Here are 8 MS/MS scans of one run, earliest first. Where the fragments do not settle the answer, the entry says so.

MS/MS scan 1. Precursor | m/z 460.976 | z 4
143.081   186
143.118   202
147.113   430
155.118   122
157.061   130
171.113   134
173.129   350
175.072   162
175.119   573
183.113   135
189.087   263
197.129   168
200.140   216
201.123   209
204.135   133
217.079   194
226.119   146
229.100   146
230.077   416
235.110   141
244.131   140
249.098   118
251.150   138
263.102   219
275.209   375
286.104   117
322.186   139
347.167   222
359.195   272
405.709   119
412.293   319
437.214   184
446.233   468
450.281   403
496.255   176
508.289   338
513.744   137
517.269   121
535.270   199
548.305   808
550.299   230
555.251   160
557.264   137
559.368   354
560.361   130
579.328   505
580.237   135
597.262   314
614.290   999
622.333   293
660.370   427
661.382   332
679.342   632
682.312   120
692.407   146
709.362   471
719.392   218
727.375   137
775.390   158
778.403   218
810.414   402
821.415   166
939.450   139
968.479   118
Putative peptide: NLRDDISSETSGDFRK with an M+1 precursor 99%
Modified residues: none | Chemical formula: C75H122N24O30 | Theoretical neutral mass: 1838.8759 Da | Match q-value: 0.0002 | Taxon: Rattus norvegicus | Stretches of unproven order: N1-D5, G12-D13, F14-R15
Fragment ions: 147.113 [y(1)] | 200.140 [a(2)] | 405.709 [y(7)++] | 450.281 [y(3)] | 513.744 [y(9)++] | 557.264 [y(10)++] | 597.262 [b(5)-NH3] | 614.290 [b(5)] | 622.333 [y(5)] | 709.362 [y(6)] | 727.375 [b(6)] | 810.414 [y(7)] | 939.450 [y(8)]

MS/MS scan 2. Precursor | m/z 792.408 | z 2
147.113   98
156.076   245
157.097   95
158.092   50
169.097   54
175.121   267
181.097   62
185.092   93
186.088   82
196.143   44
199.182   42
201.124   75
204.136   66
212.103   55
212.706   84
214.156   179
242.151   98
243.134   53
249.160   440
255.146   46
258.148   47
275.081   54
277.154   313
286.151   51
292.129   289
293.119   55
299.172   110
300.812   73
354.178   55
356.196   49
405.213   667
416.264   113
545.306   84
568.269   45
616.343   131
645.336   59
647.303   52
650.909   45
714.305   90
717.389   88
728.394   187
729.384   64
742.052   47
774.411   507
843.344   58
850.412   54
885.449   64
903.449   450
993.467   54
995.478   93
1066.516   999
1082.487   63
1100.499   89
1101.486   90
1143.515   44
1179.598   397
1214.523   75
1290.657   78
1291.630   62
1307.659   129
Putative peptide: IYQIYEGTAQ[+0.9840]IQR 95% / IYQIYEGTAQIQ[+0.9840]R 5%
Localization is not certain.
Modified residues: deamidation on Q10 | Chemical formula: C71H110N18O23 | Theoretical neutral mass: 1582.7991 Da | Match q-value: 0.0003 | Taxon: Rattus norvegicus | Stretches of unproven order: I1-Y2, I11-Q12
Fragment ions, taking the likeliest candidate: 158.092 [y(1)-NH3] | 175.121 [y(1)] | 214.156 [int(QI-CO)] | 242.151 [int(QI)] | 243.134 [int(Q[+0.9840]I)] | 249.160 [a(2)] | 277.154 [b(2)] | 286.151 [y(2)-NH3] | 292.129 [int(YQ)] | 405.213 [b(3)] | 416.264 [y(3)] | 545.306 [y(4)] | 616.343 [y(5)] | 645.336 [y(11)-H2O++] | 717.389 [y(6)] | 774.411 [y(7)] | 885.449 [y(8)-H2O] | 903.449 [y(8)] | 1066.516 [y(9)] | 1179.598 [y(10)] | 1307.659 [y(11)]

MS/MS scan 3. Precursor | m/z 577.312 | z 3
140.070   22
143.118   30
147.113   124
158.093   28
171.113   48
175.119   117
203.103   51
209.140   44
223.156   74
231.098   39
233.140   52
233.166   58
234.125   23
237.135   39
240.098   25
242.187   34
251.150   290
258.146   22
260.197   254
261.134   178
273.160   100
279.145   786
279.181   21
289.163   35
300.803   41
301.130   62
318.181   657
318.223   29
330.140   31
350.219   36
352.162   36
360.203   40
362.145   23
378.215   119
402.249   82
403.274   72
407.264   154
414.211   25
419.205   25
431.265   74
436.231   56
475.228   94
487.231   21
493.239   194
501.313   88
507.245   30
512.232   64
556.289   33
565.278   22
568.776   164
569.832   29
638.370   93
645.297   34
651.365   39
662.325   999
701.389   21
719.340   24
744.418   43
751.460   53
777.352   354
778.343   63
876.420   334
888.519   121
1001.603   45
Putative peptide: GGQSVYHIHLHVLGGR 90%
Modified residues: none | Chemical formula: C77H120N26O20 | Theoretical neutral mass: 1728.9172 Da | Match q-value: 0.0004 | Taxon: Rattus norvegicus | Cleavage: one end was not made by the enzyme | Stretches of unproven order: G1-Q3
Fragment ions: 158.093 [y(1)-NH3] | 175.119 [y(1)] | 289.163 [y(3)] | 330.140 [b(4)] | 402.249 [y(4)] | 501.313 [y(5)] | 569.832 [y(10)++] | 638.370 [y(6)] | 651.365 [y(11)++] | 744.418 [y(13)++] | 751.460 [y(7)] | 888.519 [y(8)] | 1001.603 [y(9)]

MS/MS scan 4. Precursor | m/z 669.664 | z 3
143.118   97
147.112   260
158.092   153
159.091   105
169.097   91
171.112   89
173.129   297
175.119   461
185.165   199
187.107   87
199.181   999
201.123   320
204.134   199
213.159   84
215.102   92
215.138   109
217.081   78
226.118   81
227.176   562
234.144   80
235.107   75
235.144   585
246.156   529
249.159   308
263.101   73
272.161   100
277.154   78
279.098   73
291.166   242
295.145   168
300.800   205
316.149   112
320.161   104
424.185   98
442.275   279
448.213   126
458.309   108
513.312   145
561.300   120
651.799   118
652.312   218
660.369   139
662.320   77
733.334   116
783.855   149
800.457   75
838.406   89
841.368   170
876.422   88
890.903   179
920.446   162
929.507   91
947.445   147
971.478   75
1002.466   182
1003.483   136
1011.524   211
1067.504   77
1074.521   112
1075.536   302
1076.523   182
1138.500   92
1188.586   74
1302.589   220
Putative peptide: IIVDTYGGWGAH[+57.0215]GGGAFSGK 70% / none of these 30%
Fragment ions: 147.112 [y(1)] | 159.091 [immonium W] | 187.107 [y(2)-NH3] | 199.181 [a(2)] | 204.134 [y(2)] | 227.176 [b(2)] | 291.166 [y(3)] | 316.149 [int(VDT)] | 651.799 [y(14)++] | 662.320 [y(8)-H2O] | 733.334 [y(15)++] | 783.855 [y(16)++] | 841.368 [y(17)++] | 890.903 [y(18)++] | 947.445 [y(19)++] | 1002.466 [y(11)] | 1302.589 [y(14)]

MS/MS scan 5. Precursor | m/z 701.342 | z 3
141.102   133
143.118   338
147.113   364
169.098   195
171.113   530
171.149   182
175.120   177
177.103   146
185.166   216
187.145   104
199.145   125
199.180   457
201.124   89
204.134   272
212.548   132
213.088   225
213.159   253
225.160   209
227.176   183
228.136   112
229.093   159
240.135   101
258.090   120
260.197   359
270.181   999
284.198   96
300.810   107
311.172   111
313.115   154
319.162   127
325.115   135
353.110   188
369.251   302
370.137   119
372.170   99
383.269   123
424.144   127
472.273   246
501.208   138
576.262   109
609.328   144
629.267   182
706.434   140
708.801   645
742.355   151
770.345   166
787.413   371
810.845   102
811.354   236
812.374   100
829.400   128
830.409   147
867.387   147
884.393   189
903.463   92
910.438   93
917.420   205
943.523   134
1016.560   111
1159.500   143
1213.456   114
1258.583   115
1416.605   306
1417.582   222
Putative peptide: GLVVLGFPC[+57.0215]NQFGHQEN[+0.9840]GK 99%
Modified residues: carbamidomethylation on C9 and deamidation on N17 | Chemical formula: C93H140N26O28S | Theoretical neutral mass: 2101.0051 Da | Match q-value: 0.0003 | Taxon: Rattus norvegicus | Stretches of unproven order: G1-L2, G6-F7, P8-C9, N10-Q11, G13-H14, Q15-E16
Fragment ions: 143.118 [a(2)] | 147.113 [y(1)] | 171.113 [b(2)] | 204.134 [y(2)] | 270.181 [b(3)] | 319.162 [y(3)] | 369.251 [b(4)] | 576.262 [y(5)] | 708.801 [y(12)++] | 770.345 [y(7)] | 810.845 [y(14)++] | 867.387 [y(15)++] | 917.420 [y(8)] | 1159.500 [y(10)] | 1416.605 [y(12)]

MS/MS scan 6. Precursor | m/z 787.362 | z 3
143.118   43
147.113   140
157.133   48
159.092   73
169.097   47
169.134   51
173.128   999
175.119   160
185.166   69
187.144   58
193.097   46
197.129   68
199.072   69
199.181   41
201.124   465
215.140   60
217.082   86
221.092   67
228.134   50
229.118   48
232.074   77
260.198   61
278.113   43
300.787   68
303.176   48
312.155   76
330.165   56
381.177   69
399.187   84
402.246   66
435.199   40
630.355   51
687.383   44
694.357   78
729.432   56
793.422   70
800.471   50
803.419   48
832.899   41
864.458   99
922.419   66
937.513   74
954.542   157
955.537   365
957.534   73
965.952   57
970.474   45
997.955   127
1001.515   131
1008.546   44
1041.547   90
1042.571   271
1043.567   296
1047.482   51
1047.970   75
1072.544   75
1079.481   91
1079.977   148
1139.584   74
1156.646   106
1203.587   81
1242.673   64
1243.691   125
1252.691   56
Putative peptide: TVYGGGC[+57.0215]SEMLMAHAVTM[+15.9949]LASR with an M+2 precursor 90%
Modified residues: carbamidomethylation on C7 and oxidation on M18 | Chemical formula: C97H160N28O32S4 | Theoretical neutral mass: 2357.0636 Da | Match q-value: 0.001 | Taxon: Rattus norvegicus | Stretches of unproven order: T1-V2, G4-L11, T17-S21
Fragment ions: 173.128 [a(2)] | 175.119 [y(1)] | 201.124 [b(2)] | 278.113 [int(YGG)] | 630.355 [y(6)-CH4SO] | 694.357 [y(6)] | 793.422 [y(7)] | 864.458 [y(8)] | 965.952 [y(19)-CH4SO++] | 997.955 [y(19)++] | 1001.515 [y(9)] | 1047.482 [y(20)-CH4SO++] | 1072.544 [y(10)] | 1079.481 [y(20)++] | 1079.977 [y(20)++ isotope] | 1203.587 [y(11)]

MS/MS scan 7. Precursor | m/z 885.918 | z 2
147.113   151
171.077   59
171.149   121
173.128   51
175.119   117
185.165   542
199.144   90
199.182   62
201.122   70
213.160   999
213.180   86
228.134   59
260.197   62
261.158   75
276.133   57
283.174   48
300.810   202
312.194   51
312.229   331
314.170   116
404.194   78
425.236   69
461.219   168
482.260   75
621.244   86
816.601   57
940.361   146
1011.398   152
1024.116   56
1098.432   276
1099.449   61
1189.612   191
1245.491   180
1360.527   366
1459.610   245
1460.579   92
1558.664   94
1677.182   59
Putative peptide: LVVVDFSATW[+31.9898]C[+57.0215]GPC[+57.0215]K 90%
Modified residues: dioxidation on W10, carbamidomethylation on C11 and carbamidomethylation on C14 | Chemical formula: C78H119N19O24S2 | Theoretical neutral mass: 1769.8117 Da | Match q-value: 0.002 | Stretches of unproven order: L1-V2, T9-W10, P13-C14
Fragment ions: 147.113 [y(1)] | 171.149 [int(VV-CO)] | 185.165 [a(2)] | 199.144 [int(VV)] | 213.160 [b(2)] | 312.229 [b(3)] | 314.170 [int(VVD)] | 404.194 [y(3)] | 461.219 [y(4)] | 621.244 [y(5)] | 940.361 [y(7)] | 1011.398 [y(8)] | 1098.432 [y(9)] | 1245.491 [y(10)] | 1360.527 [y(11)] | 1459.610 [y(12)] | 1558.664 [y(13)]

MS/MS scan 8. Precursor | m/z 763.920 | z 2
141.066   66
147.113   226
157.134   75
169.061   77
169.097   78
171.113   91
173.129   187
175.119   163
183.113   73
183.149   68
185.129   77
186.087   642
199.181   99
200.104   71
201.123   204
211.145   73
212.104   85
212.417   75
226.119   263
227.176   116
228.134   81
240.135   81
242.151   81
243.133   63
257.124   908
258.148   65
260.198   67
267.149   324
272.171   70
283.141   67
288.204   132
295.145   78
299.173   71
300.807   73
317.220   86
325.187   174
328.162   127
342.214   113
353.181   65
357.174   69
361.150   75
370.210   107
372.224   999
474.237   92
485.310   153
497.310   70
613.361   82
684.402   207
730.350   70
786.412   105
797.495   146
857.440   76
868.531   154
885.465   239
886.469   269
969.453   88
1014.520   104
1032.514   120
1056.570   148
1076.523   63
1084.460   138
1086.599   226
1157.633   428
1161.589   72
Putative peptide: ANAIAW[+31.9898]ALAQIPQK 90%
Modified residues: dioxidation on W6 | Chemical formula: C69H111N19O20 | Theoretical neutral mass: 1525.8253 Da | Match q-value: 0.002 | Stretches of unproven order: A1-N2, P12-Q13
Fragment ions: 147.113 [y(1)] | 157.134 [int(AI-CO)] | 169.061 [b(2)-NH3] | 183.149 [int(IP-CO)] | 185.129 [int(AI)] | 186.087 [b(2)] | 200.104 [int(AQ)] | 211.145 [int(IP)] | 226.119 [int(PQ)] | 242.151 [int(QI)] | 257.124 [b(3)] | 258.148 [y(2)-NH3] | 299.173 [int(NAI)] | 342.214 [a(4)] | 353.181 [b(4)-NH3] | 361.150 [int(AW[+31.9898]A)] | 370.210 [b(4)] | 372.224 [y(3)] | 474.237 [int(AIAW[+31.9898])] | 485.310 [y(4)] | 613.361 [y(5)] | 684.402 [y(6)] | 730.350 [b(7)] | 797.495 [y(7)] | 868.531 [y(8)] | 1086.599 [y(9)] | 1157.633 [y(10)]

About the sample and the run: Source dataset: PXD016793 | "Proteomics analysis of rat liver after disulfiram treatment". Organism of origin: Rattus norvegicus. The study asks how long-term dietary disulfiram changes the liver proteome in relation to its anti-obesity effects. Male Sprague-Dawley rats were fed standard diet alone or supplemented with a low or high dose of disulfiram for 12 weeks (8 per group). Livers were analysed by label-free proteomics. Sample details: strain: Sprague-Dawley; material: liver; treatment: none (standard diet alone); dose: 0 mg/kg body weight; medium: standard diet; time: 12 weeks. The proteins were cleaved with trypsin. Spectra were acquired by HCD fragmentation; the instrument was Q Exactive.